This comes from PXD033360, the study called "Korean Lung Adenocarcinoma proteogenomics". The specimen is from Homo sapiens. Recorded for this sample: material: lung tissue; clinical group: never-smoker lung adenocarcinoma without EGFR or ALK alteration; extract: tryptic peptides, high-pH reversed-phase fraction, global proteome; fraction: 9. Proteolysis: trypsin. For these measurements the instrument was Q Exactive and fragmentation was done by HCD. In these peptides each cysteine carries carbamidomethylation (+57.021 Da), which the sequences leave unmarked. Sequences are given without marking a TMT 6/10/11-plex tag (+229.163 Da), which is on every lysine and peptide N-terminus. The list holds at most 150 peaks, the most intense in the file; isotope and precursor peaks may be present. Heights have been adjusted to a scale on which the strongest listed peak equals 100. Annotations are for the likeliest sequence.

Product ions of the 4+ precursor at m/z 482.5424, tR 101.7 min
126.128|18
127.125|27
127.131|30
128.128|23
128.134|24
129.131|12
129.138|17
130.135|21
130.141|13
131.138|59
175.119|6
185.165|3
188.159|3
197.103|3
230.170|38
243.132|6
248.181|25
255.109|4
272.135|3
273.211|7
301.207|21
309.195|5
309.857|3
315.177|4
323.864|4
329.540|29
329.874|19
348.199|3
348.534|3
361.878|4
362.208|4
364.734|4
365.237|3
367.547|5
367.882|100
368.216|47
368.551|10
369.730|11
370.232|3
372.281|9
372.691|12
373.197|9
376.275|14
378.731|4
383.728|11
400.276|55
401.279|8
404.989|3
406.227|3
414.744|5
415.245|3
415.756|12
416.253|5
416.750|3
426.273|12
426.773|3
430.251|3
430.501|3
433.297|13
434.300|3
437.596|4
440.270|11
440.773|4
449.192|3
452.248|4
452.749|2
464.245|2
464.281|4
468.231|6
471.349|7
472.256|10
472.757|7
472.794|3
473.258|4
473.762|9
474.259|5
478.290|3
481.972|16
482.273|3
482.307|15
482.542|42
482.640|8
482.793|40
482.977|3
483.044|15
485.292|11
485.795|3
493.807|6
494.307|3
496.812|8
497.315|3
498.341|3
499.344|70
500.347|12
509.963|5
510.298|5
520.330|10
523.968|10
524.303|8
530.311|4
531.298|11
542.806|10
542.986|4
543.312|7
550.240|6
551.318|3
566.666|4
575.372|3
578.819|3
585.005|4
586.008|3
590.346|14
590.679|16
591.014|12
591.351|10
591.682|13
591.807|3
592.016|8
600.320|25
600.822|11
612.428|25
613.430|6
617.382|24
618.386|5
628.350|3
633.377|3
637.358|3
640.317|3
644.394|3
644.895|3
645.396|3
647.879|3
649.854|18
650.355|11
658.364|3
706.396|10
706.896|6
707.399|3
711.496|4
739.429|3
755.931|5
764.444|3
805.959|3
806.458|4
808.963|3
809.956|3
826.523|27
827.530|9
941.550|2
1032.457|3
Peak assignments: 126.128 (reporter) | 127.125 (reporter) | 127.131 (reporter) | 128.128 (reporter) | 128.134 (reporter) | 129.131 (reporter) | 129.138 (reporter) | 130.135 (reporter) | 130.141 (reporter) | 131.138 (reporter) | 230.170 (whole tag) | 272.135 (internal DR) | 273.211 (a1) | 301.207 (b1) | 309.195 (y4++) | 329.540 (y7+++) | 329.874 (y7+++ iso1) | 367.882 (y8+++) | 368.216 (y8+++ iso1) | 368.551 (y8+++ iso2) | 370.232 (internal RGR) | 372.281 (a2) | 376.275 (y1) | 378.731 (y5-NH3++) | 400.276 (b2) | 401.279 (b2 iso1) | 406.227 (y9+++) | 415.756 (y6++) | 416.253 (y6++ iso1) | 433.297 (y2) | 434.300 (y2 iso1) | 437.596 (b10+++) | 471.349 (a3) | 478.290 (prec-NH3++++) | 482.542 (prec++++) | 482.793 (prec++++ iso1) | 483.044 (prec++++ iso2) | 485.292 (y7-NH3++) | 485.795 (y7-NH3++ iso1) | 493.807 (y7++) | 494.307 (y7++ iso1) | 499.344 (b3) | 500.347 (b3 iso1) | 509.963 (y12+++) | 510.298 (y12+++ iso1) | 520.330 (y3) | 542.806 (y8-NH3++) | 542.986 (y13+++) | 543.312 (y8-NH3++ iso1) | 551.318 (y8++) | 600.320 (y9-NH3++) | 600.822 (y9-NH3++ iso1) | 612.428 (b4) | 613.430 (b4 iso1) | 617.382 (y4) | 618.386 (y4 iso1) | 649.854 (y10-NH3++) | 650.355 (y10-NH3++ iso1) | 658.364 (y10++) | 706.396 (y11-NH3++) | 706.896 (y11-NH3++ iso1) | 707.399 (y11-NH3++ iso2) | 711.496 (b5) | 755.931 (y12-NH3++) | 764.444 (y12++) | 826.523 (b6) | 827.530 (b6 iso1) | 941.550 (b7)
Peptide call: AVVIVDDRGRPSGK, probability 0.99
Calculated monoisotopic mass: 1926.1416 Da
Error: -0.6 ppm
Matched intensity: 70%
Backbone bonds with an ion: 12 of 13
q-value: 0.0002
Protein's organism: Homo sapiens
Observed mass: 1926.140 Da